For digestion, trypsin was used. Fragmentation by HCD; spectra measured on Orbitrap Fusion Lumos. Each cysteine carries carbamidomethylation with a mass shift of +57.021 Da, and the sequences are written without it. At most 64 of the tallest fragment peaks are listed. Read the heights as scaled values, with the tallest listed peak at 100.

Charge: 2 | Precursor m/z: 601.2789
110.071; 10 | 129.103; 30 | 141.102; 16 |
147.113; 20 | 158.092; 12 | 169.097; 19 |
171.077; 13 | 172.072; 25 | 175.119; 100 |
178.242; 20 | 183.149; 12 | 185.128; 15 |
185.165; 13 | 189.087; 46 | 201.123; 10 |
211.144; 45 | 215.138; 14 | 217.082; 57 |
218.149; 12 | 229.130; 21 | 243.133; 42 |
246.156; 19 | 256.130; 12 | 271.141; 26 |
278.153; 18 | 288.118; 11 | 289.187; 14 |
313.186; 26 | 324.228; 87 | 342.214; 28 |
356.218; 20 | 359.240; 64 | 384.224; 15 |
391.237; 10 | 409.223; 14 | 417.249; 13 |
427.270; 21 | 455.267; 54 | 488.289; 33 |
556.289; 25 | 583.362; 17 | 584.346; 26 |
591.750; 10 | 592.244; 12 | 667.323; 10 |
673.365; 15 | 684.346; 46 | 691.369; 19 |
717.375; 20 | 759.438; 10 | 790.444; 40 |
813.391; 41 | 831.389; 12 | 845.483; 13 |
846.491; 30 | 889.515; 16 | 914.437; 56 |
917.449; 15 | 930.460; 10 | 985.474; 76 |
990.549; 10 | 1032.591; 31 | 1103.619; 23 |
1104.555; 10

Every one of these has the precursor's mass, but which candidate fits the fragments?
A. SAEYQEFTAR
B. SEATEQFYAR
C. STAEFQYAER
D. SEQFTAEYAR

Option: B; peptide: SEATEQFYAR.

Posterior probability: 0.99
Peak annotations: {"y1-NH3": 158.092, "y1": 175.119, "a2": 189.087, "b2": 217.082, "y2-NH3": 229.130, "y2": 246.156, "b3": 288.118, "y3": 409.223, "y4": 556.289, "y5-NH3": 667.323, "y5": 684.346, "y6": 813.391, "y7": 914.437, "y8": 985.474}